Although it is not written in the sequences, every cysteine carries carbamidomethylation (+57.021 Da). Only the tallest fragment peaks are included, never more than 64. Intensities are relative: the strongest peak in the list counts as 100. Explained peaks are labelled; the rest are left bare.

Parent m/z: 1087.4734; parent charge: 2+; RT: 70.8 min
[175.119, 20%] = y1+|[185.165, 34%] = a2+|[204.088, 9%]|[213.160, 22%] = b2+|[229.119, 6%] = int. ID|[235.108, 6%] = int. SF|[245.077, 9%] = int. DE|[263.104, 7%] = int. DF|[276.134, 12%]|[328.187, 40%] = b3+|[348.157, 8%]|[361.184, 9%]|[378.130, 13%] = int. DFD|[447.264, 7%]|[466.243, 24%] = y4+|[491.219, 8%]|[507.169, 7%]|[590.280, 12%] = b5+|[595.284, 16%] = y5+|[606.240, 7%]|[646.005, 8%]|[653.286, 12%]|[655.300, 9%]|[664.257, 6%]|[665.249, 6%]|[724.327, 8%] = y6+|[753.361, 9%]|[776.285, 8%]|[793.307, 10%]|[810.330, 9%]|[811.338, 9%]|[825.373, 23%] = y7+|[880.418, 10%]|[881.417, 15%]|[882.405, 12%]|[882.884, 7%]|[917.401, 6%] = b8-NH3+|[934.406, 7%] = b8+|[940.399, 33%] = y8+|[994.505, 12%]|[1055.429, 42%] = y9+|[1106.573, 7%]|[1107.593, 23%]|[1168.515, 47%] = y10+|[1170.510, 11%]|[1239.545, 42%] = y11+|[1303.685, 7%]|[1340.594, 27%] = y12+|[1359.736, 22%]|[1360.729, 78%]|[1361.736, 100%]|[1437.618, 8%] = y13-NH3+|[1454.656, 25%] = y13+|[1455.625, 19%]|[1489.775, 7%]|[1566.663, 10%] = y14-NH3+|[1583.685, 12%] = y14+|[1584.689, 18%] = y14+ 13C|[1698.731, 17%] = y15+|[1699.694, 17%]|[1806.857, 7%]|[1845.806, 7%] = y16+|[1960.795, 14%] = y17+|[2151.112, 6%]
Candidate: VIDFDENTALDDTEEGSFR selected as M+1
P(correct): 0.60
Alternative assignments: VIDFDEN(+0.98)TALDDTEEGSFR, probability 0.30
Taxon: Mus musculus

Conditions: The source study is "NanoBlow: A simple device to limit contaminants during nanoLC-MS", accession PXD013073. The sample analysed here came from Mus musculus. The sample: material: brain tryptic digest; dose: 100 ng peptide injected. Digested with trypsin. These are HCD spectra acquired on Q Exactive.